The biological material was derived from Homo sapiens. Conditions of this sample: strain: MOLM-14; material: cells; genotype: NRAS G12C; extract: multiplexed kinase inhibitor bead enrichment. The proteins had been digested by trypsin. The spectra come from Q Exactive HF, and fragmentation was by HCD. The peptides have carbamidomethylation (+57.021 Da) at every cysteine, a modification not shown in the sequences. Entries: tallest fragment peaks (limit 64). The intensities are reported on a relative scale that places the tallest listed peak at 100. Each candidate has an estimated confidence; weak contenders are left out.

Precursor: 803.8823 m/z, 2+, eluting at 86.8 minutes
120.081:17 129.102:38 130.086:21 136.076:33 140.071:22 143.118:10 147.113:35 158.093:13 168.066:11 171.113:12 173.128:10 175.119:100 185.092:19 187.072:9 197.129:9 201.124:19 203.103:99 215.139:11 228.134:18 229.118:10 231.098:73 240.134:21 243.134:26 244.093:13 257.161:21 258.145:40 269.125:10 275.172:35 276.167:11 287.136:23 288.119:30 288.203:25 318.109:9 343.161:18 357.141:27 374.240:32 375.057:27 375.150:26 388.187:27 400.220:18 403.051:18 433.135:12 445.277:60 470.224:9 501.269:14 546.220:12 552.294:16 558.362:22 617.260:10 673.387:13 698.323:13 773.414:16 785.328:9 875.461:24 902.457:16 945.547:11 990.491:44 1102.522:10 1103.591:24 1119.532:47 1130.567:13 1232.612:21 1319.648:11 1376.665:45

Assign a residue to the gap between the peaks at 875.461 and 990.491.
It works out to 115.030, which fits aspartate (D) (residue mass 115.027).

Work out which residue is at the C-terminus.
K, that is, lysine.

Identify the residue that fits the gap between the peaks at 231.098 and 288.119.
The gap comes to 57.021. The residue that fits is glycine (G), residue mass 57.021.

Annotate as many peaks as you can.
{"y1 +K": 147.113, "y2 +Q": 275.172, "y3 +V": 374.240, "y4 +A": 445.277, "y5 +I": 558.362, "y6 +D": 673.387, "y7 +W[Oxidation]": 875.461, "y8 +D": 990.491, "y9 +E": 1119.532, "y10 +L": 1232.612, "y11 +S": 1319.648, "y12 +G": 1376.665, "b2 +TE": 231.098, "b3 +G": 288.119, "b4 +S": 375.150, "y1-18": 129.102, "y1-17": 130.086, "y2-18": 257.161, "y2-17": 258.145, "b4-18": 357.141, "b5-18": 470.224, "a2": 203.103, "internal-AV-28": 143.118, "internal-AV": 171.113, "internal-SL-28": 173.128, "internal-EG": 187.072, "internal-SL": 201.124, "internal-LE-28": 215.139, "internal-VQ": 228.134, "internal-DI": 229.118, "internal-LE": 243.134, "internal-DW[Oxidation]": 318.109, "internal-DW[Oxidation]D": 433.135, "internal-DW[Oxidation]DI": 546.220}

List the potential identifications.
TEGSLEDW[Oxidation]DIAVQK
Confidence: 90%
Alternatives: nothing close

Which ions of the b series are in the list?
b2, b3 and b4.

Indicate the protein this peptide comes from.
Spliceosome associated factor 3, U4/U6 recycling protein (SART3, Q15020), residues 555 to 568.